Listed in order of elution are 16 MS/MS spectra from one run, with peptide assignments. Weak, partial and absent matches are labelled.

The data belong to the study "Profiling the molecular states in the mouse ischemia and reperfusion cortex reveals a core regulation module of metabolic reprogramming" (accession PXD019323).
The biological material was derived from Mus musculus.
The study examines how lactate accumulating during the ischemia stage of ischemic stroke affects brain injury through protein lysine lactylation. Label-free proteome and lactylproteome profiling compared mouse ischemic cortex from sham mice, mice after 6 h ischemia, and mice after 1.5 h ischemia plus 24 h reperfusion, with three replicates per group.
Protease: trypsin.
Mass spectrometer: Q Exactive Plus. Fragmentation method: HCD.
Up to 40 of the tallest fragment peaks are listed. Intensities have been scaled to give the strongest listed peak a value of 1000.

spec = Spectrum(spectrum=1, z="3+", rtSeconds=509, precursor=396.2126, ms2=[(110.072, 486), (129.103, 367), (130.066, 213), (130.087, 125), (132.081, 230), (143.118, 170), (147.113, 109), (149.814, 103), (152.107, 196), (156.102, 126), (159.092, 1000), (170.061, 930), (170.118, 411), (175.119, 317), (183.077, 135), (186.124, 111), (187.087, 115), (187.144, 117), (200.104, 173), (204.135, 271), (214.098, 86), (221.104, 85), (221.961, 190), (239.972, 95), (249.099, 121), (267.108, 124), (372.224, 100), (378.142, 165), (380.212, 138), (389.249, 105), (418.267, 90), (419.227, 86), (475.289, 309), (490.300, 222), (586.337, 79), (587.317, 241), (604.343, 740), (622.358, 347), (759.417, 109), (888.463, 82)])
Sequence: VAQEHFGK(hib)GK, probability 0.90
Modified residues: hydroxyisobutyrylation on K8
Formula: C53H83N15O16
Calculated monoisotopic mass: 1185.6142 Da
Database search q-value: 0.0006
Measured neutral mass: 1185.616 Da
Order not shown by the fragments: V1-Q3
What each peak is: [(147.113, "y1"), (204.135, "y2"), (418.267, "y3"), (475.289, "y4"), (622.358, "y5"), (759.417, "y6"), (380.212, "y6(2+)"), (888.463, "y7"), (129.103, "y1-18"), (130.087, "y1-17"), (186.124, "y2-18"), (143.118, "a2"), (419.227, "int FGK(hib)"), (110.072, "immonium H")]

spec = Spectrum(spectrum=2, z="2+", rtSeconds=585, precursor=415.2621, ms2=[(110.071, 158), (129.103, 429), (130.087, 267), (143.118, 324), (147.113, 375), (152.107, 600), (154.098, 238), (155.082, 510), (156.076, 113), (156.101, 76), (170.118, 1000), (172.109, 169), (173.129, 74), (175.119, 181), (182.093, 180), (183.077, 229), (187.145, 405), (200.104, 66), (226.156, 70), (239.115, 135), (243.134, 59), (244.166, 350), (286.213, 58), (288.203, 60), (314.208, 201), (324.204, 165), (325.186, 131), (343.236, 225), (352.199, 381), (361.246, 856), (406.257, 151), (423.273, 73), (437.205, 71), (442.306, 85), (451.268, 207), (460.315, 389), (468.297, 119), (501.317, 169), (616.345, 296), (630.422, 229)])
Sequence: QAGLVK(hib)K, probability 0.90
Modified residues: hydroxyisobutyrylation on K6
Formula: C37H68N10O11
Calculated monoisotopic mass: 828.5069 Da
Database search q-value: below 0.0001
Measured neutral mass: 828.510 Da
Order not shown by the fragments: Q1-A2, G3-L4
What each peak is: [(147.113, "y1"), (361.246, "y2"), (460.315, "y3"), (630.422, "y5"), (200.104, "b2"), (129.103, "y1-18"), (130.087, "y1-17"), (343.236, "y2-18"), (442.306, "y3-18"), (182.093, "b2-18"), (183.077, "b2-17"), (239.115, "b3-18"), (352.199, "b4-18"), (451.268, "b5-18"), (172.109, "a2"), (406.257, "precursor-18(2+)")]

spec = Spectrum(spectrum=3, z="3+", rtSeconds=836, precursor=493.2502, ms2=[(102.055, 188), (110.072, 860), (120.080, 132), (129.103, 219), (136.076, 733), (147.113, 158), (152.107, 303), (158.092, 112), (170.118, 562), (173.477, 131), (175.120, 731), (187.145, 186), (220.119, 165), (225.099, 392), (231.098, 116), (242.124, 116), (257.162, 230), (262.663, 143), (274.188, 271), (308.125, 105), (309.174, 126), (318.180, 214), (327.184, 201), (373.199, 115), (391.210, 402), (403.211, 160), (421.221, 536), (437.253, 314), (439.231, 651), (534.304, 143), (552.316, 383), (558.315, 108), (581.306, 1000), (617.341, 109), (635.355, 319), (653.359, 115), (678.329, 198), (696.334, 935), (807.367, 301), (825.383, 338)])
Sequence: HSK(hib)LTEDSGYVR, probability 0.90
Modified residues: hydroxyisobutyrylation on K3
Formula: C63H100N18O23
Calculated monoisotopic mass: 1476.7209 Da
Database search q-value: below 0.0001
Measured neutral mass: 1476.729 Da
Order not shown by the fragments: H1-S2, S8-G9
What each peak is: [(175.120, "y1"), (274.188, "y2"), (437.253, "y3"), (581.306, "y5"), (696.334, "y6"), (825.383, "y7"), (225.099, "b2"), (439.231, "b3"), (220.119, "b3(2+)"), (552.316, "b4"), (653.359, "b5"), (327.184, "b5(2+)"), (158.092, "y1-17"), (257.162, "y2-17"), (678.329, "y6-18"), (807.367, "y7-18"), (421.221, "b3-18"), (534.304, "b4-18"), (635.355, "b5-18"), (318.180, "b5-18(2+)"), (231.098, "int TE"), (308.125, "int SGY"), (558.315, "int K(hib)LTE"), (102.055, "immonium E"), (110.072, "immonium H"), (136.076, "immonium Y")]

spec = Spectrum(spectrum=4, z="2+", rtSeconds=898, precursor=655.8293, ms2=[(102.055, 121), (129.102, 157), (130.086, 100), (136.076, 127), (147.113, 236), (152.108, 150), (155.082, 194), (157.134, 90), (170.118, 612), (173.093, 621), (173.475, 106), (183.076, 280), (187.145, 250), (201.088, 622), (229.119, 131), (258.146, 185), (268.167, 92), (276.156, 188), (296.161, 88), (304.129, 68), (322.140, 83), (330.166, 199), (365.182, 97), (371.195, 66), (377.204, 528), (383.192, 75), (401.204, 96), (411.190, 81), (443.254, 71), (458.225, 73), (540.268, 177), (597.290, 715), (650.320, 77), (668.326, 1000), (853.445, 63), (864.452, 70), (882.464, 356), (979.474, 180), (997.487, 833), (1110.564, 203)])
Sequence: EAIDK(hib)AGYTEK, probability 0.90
Modified residues: hydroxyisobutyrylation on K5
Formula: C57H91N13O22
Calculated monoisotopic mass: 1309.6402 Da
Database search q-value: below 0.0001
Measured neutral mass: 1309.644 Da
Order not shown by the fragments: E1-A2
What each peak is: [(147.113, "y1"), (276.156, "y2"), (377.204, "y3"), (540.268, "y4"), (597.290, "y5"), (668.326, "y6"), (882.464, "y7"), (997.487, "y8"), (1110.564, "y9"), (201.088, "b2"), (129.102, "y1-18"), (130.086, "y1-17"), (258.146, "y2-18"), (650.320, "y6-18"), (864.452, "y7-18"), (979.474, "y8-18"), (183.076, "b2-18"), (296.161, "b3-18"), (411.190, "b4-18"), (102.055, "a1"), (173.093, "a2"), (229.119, "int ID"), (304.129, "int GYT-18"), (322.140, "int GYT"), (330.166, "int DK(hib)"), (401.204, "int DK(hib)A"), (443.254, "int IDK(hib)"), (458.225, "int DK(hib)AG"), (136.076, "immonium Y")]

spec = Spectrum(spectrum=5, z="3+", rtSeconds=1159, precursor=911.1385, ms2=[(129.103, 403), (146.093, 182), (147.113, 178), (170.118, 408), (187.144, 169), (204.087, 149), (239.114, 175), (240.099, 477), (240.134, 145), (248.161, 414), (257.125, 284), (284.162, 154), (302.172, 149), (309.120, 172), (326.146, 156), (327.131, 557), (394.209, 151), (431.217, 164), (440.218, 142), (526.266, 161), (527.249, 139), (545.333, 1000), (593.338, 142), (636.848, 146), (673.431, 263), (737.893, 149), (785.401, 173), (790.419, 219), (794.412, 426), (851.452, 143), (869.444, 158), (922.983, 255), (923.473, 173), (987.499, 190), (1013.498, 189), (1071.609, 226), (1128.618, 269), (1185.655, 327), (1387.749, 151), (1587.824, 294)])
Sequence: HSHMIAMIHSLSGGK(lac)ISPETVNLSI, probability 0.30 or EFQNRQVQSLLELREAQADVETK, probability 0.25 or something else, probability 0.45
More than one sequence is compatible with the scan.
Measured neutral mass: 2730.394 Da
What each peak is (top candidate): [(545.333, "y5"), (636.848, "y11(2+)")]

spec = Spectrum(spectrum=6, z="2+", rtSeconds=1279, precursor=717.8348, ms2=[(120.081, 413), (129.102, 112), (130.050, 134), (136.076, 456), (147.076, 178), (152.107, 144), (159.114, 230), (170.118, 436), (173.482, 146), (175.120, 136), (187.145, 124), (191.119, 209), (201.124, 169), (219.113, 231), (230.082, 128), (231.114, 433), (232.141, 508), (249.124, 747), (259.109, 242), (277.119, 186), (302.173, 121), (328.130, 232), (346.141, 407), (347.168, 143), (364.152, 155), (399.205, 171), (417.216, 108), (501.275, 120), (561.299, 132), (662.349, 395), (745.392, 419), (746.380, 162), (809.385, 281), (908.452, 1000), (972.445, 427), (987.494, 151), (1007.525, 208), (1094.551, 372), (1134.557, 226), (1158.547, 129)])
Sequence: EFSVYM(ox)TK(hib)DGR, probability 0.90
Modified residues: oxidation on M6 and hydroxyisobutyrylation on K8
Formula: C62H95N15O22S
Calculated monoisotopic mass: 1433.6497 Da
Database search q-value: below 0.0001
Measured neutral mass: 1433.655 Da
Order not shown by the fragments: E1-F2
What each peak is: [(175.120, "y1"), (232.141, "y2"), (347.168, "y3"), (561.299, "y4"), (662.349, "y5"), (809.385, "y6"), (972.445, "y7"), (1158.547, "y9"), (277.119, "b2"), (364.152, "b3"), (745.392, "y6-64"), (908.452, "y7-64"), (1007.525, "y8-64"), (1094.551, "y9-64"), (259.109, "b2-18"), (346.141, "b3-18"), (249.124, "a2"), (120.081, "immonium F"), (136.076, "immonium Y")]

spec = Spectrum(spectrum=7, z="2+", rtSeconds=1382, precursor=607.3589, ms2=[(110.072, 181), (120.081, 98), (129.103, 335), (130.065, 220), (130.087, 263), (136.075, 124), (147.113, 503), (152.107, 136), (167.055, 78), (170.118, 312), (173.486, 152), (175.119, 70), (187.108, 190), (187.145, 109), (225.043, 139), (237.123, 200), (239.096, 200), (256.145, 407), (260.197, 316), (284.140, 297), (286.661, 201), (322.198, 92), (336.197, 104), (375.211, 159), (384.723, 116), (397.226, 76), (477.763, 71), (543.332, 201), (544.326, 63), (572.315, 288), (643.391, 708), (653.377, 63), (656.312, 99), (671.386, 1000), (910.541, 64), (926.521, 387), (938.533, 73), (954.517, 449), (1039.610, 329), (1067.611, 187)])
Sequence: RGSGK(hib)VPWLK, probability 0.85 or something else, probability 0.15
Modified residues: hydroxyisobutyrylation on K5
Formula: C56H92N16O14
Calculated monoisotopic mass: 1212.6979 Da
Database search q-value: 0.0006
Measured neutral mass: 1212.703 Da
Order not shown by the fragments: R1-K5
What each peak is: [(147.113, "y1"), (260.197, "y2"), (543.332, "y4"), (572.315, "b5"), (286.661, "b5(2+)"), (671.386, "b6"), (336.197, "b6(2+)"), (384.723, "b7(2+)"), (954.517, "b8"), (477.763, "b8(2+)"), (1067.611, "b9"), (129.103, "y1-18"), (130.087, "y1-17"), (1039.610, "y9-18"), (284.140, "b3-17"), (653.377, "b6-18"), (544.326, "a5"), (643.391, "a6"), (926.521, "a8"), (397.226, "int PWL")]

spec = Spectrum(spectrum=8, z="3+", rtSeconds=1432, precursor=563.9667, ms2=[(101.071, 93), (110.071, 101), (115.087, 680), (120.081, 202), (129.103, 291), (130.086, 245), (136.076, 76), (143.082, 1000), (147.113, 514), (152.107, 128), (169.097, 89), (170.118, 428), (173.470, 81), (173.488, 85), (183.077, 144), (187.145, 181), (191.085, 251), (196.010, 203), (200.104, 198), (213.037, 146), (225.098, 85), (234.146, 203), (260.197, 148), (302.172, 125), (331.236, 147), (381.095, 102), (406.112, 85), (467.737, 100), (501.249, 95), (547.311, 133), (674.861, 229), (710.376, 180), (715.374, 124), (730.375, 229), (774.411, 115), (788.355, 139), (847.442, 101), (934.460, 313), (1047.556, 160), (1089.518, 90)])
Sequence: AAAQSK(hib)LSHYTDAIK, probability 0.90
Modified residues: hydroxyisobutyrylation on K6
Formula: C74H120N20O25
Calculated monoisotopic mass: 1688.8733 Da
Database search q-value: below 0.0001
Measured neutral mass: 1688.878 Da
Order not shown by the fragments: A3-Q4, S5-K6, T11-D12
What each peak is: [(147.113, "y1"), (260.197, "y2"), (331.236, "y3"), (547.311, "y5"), (710.376, "y6"), (847.442, "y7"), (934.460, "y8"), (467.737, "y8(2+)"), (1047.556, "y9"), (674.861, "y11(2+)"), (774.411, "y13(2+)"), (143.082, "b2"), (129.103, "y1-18"), (130.086, "y1-17"), (730.375, "y12-17(2+)"), (115.087, "a2"), (200.104, "int AQ"), (225.098, "int SH"), (302.172, "int SK(hib)"), (501.249, "int LSHY"), (101.071, "immonium Q"), (110.071, "immonium H"), (136.076, "immonium Y")]

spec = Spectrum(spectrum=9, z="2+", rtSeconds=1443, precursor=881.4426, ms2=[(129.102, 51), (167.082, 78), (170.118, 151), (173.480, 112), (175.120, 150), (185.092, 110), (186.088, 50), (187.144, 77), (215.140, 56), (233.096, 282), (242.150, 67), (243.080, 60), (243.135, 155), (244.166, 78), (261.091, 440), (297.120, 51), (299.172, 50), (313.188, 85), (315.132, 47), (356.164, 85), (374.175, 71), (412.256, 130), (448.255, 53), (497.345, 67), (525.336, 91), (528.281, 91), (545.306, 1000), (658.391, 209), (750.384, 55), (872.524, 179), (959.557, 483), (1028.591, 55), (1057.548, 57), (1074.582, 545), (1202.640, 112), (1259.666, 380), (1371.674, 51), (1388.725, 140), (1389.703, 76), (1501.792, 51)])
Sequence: EMLEGQDSK(hib)LPSSVR, probability 0.90
Modified residues: hydroxyisobutyrylation on K9
Formula: C73H124N20O28S
Calculated monoisotopic mass: 1760.8615 Da
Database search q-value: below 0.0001
Measured neutral mass: 1760.871 Da
Order not shown by the fragments: E1-M2, S12-V14
What each peak is: [(175.120, "y1"), (448.255, "y4"), (545.306, "y5"), (658.391, "y6"), (872.524, "y7"), (959.557, "y8"), (1074.582, "y9"), (1202.640, "y10"), (1259.666, "y11"), (1501.792, "y13"), (261.091, "b2"), (374.175, "b3"), (528.281, "y5-17"), (1057.548, "y9-17"), (1371.674, "y12-17"), (243.080, "b2-18"), (356.164, "b3-18"), (233.096, "a2"), (167.082, "int PS-18"), (185.092, "int PS"), (186.088, "int GQ"), (215.140, "int LE-28"), (243.135, "int LE"), (297.120, "int EGQ-18"), (315.132, "int EGQ")]

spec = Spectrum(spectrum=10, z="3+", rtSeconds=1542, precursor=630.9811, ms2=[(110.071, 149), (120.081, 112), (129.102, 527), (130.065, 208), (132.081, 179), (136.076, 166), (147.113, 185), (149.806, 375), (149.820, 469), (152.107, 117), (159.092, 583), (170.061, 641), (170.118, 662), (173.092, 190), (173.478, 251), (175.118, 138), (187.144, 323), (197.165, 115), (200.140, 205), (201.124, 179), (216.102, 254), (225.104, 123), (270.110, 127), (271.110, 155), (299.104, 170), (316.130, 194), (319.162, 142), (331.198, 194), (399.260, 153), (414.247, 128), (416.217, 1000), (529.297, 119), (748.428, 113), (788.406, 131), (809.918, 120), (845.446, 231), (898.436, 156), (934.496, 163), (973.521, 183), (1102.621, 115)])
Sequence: WEVDEMKETK(hib)LPGDK, probability 0.40 or something else, probability 0.60
Measured neutral mass: 1889.921 Da
What each peak is: [(147.113, "y1"), (319.162, "y3"), (416.217, "y4"), (529.297, "y5"), (973.521, "y8"), (788.406, "y13(2+)"), (316.130, "b2"), (129.102, "y1-18"), (270.110, "int PGD"), (159.092, "immonium W")]

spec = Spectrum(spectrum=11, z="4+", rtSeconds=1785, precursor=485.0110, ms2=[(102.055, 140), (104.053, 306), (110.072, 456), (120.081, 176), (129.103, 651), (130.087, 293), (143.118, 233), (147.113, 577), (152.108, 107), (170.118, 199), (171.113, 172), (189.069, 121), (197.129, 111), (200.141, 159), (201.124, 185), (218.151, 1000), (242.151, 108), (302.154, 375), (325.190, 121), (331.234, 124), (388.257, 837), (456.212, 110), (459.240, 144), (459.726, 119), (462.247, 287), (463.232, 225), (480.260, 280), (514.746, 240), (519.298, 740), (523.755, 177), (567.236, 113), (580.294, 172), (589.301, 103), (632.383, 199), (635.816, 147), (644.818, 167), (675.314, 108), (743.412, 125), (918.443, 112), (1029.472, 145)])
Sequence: QK(hib)HPDKDLEQLMGIAK, probability 0.85 or something else, probability 0.15
Modified residues: hydroxyisobutyrylation on K2
Formula: C84H141N23O27S
Calculated monoisotopic mass: 1936.0088 Da
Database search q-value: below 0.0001
Measured neutral mass: 1936.015 Da
Order not shown by the fragments: Q1-H3, P4-E9
What each peak is: [(147.113, "y1"), (218.151, "y2"), (331.234, "y3"), (388.257, "y4"), (519.298, "y5"), (632.383, "y6"), (480.260, "b3"), (589.301, "b9(2+)"), (129.103, "y1-18"), (130.087, "y1-17"), (200.141, "y2-18"), (201.124, "y2-17"), (743.412, "y7-17"), (325.190, "b2-18"), (462.247, "b3-18"), (463.232, "b3-17"), (675.314, "b5-17"), (918.443, "b7-17"), (459.726, "b7-17(2+)"), (580.294, "b9-18(2+)"), (644.818, "b10-17(2+)"), (143.118, "int GI-28"), (171.113, "int GI"), (189.069, "int MG"), (242.151, "int QL"), (302.154, "int LMG"), (456.212, "int PDKD"), (102.055, "immonium E"), (104.053, "immonium M"), (110.072, "immonium H")]

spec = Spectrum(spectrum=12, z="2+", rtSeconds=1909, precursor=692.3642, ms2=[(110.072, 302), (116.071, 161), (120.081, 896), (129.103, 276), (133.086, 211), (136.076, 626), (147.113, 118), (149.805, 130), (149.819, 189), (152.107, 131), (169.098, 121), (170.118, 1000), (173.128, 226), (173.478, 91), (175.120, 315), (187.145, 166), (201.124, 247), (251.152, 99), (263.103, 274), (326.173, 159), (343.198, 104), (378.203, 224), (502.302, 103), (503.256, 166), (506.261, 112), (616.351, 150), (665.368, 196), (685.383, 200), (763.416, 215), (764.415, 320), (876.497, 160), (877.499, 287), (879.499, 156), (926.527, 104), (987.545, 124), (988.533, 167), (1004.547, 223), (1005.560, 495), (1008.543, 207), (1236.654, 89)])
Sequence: FDLEK(hib)YNQLK, probability 0.75 or something else, probability 0.25
Measured neutral mass: 1382.714 Da
What each peak is: [(147.113, "y1"), (502.302, "y4"), (665.368, "y5"), (879.499, "y6"), (1008.543, "y7"), (1236.654, "y9"), (263.103, "b2"), (129.103, "y1-18"), (120.081, "immonium F"), (136.076, "immonium Y")]

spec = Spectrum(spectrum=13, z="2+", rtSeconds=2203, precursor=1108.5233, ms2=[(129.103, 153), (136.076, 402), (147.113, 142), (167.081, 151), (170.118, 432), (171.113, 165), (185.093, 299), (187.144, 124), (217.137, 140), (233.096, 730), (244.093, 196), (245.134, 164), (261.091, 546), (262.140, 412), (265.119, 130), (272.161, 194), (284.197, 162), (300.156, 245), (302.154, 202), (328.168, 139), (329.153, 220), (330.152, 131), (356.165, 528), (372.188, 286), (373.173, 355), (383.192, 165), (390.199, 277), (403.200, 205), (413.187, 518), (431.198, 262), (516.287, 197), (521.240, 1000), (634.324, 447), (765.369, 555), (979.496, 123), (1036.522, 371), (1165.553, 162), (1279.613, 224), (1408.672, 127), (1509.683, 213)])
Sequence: EMLGLYTENEGK(hib)MIMQDK, probability 0.90
Modified residues: hydroxyisobutyrylation on K12
Formula: C94H154N22O33S3
Calculated monoisotopic mass: 2215.0211 Da
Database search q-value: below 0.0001
Measured neutral mass: 2215.032 Da
Order not shown by the fragments: E1-M2, L3-G4, L5-Y6, T7-E8
What each peak is: [(147.113, "y1"), (262.140, "y2"), (390.199, "y3"), (521.240, "y4"), (634.324, "y5"), (765.369, "y6"), (979.496, "y7"), (1036.522, "y8"), (1165.553, "y9"), (1279.613, "y10"), (1509.683, "y12"), (261.091, "b2"), (431.198, "b4"), (129.103, "y1-18"), (372.188, "y3-18"), (373.173, "y3-17"), (356.165, "b3-18"), (413.187, "b4-18"), (233.096, "a2"), (403.200, "a4"), (171.113, "int LG"), (217.137, "int ML-28"), (244.093, "int EN"), (245.134, "int ML"), (265.119, "int YT"), (272.161, "int GK(hib)"), (284.197, "int LGL"), (302.154, "int MLG"), (516.287, "int GK(hib)MI"), (136.076, "immonium Y")]

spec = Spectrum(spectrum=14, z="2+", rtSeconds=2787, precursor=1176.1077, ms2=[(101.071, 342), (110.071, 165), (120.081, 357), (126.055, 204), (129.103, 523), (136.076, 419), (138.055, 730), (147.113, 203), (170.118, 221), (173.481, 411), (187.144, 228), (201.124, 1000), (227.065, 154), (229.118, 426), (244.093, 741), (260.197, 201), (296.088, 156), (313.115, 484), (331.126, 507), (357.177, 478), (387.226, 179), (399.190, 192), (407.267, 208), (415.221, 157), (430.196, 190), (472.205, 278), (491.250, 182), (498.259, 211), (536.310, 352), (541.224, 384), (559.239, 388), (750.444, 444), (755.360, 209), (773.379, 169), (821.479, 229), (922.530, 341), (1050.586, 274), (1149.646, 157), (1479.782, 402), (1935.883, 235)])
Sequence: DIQDSLTVSNEVQTAK(hib)EFIK, probability 0.90
Modified residues: hydroxyisobutyrylation on K16
Formula: C102H167N25O38
Calculated monoisotopic mass: 2350.1904 Da
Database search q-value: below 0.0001
Measured neutral mass: 2350.201 Da
Order not shown by the fragments: D1-I2, L6-T7, S9-E11
What each peak is: [(147.113, "y1"), (260.197, "y2"), (407.267, "y3"), (536.310, "y4"), (750.444, "y5"), (821.479, "y6"), (922.530, "y7"), (1050.586, "y8"), (1149.646, "y9"), (1479.782, "y12"), (229.118, "b2"), (357.177, "b3"), (472.205, "b4"), (559.239, "b5"), (773.379, "b7"), (129.103, "y1-18"), (541.224, "b5-18"), (755.360, "b7-18"), (201.124, "a2"), (244.093, "int QD"), (313.115, "int QDS-18"), (331.126, "int QDS"), (387.226, "int TAK(hib)"), (415.221, "int AK(hib)E"), (430.196, "int VSNE"), (491.250, "int K(hib)EF"), (101.071, "immonium Q"), (120.081, "immonium F")]

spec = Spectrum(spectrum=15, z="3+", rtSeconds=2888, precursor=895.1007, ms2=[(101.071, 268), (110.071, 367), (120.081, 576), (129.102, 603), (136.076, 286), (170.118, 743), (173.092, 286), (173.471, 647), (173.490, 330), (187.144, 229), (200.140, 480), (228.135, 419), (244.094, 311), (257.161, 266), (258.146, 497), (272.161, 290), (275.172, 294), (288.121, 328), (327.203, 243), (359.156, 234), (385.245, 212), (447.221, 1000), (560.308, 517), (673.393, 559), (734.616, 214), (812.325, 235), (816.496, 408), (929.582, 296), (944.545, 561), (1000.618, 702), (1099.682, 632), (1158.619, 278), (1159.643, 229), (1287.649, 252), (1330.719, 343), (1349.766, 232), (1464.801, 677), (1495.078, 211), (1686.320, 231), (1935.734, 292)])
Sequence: MTDSFTEQADQVTADVGK(hib)LLGDQK, probability 0.40 or something else, probability 0.60
Measured neutral mass: 2682.280 Da
What each peak is: [(275.172, "y2"), (447.221, "y4"), (560.308, "y5"), (673.393, "y6"), (944.545, "y8"), (1158.619, "y10"), (1330.719, "y12"), (812.325, "b7"), (129.102, "y1-18"), (257.161, "y2-18"), (258.146, "y2-17"), (272.161, "int VTA"), (288.121, "int TAD"), (359.156, "int TEQ"), (385.245, "int GK(hib)L"), (101.071, "immonium Q"), (120.081, "immonium F")]

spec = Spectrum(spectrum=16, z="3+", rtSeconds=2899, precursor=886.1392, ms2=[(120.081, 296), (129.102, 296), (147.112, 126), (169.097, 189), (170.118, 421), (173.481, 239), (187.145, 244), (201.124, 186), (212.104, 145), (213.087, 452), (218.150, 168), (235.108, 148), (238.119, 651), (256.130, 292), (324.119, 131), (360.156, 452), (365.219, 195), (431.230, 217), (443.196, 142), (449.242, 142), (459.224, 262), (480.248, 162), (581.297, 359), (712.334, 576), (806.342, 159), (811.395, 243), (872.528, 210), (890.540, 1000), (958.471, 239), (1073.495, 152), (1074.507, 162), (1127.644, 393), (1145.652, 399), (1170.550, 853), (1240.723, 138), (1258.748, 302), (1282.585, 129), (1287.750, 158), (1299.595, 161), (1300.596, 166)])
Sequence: KISFK(hib)SLPASLVEPDFVMTDFAK, probability 0.75 or K(hib)ISFKSLPASLVEPDFVMTDFAK, probability 0.15
The fragments leave the site open.
Measured neutral mass: 2655.396 Da
What each peak is (top candidate): [(147.112, "y1"), (218.150, "y2"), (365.219, "y3"), (480.248, "y4"), (581.297, "y5"), (712.334, "y6"), (811.395, "y7"), (958.471, "y8"), (1073.495, "y9"), (1170.550, "y10"), (1299.595, "y11"), (890.540, "b7"), (1145.652, "b10"), (1258.748, "b11"), (129.102, "y1-18"), (201.124, "y2-17"), (1282.585, "y11-17"), (872.528, "b7-18"), (1127.644, "b10-18"), (1240.723, "b11-18"), (169.097, "int PA"), (213.087, "int PD"), (235.108, "int SF"), (238.119, "int PAS-18"), (256.130, "int PAS"), (360.156, "int PDF"), (431.230, "int SFK(hib)-18"), (449.242, "int SFK(hib)"), (459.224, "int PDFV"), (120.081, "immonium F"), (1074.507, "y9 iso1"), (1300.596, "y11 iso1")]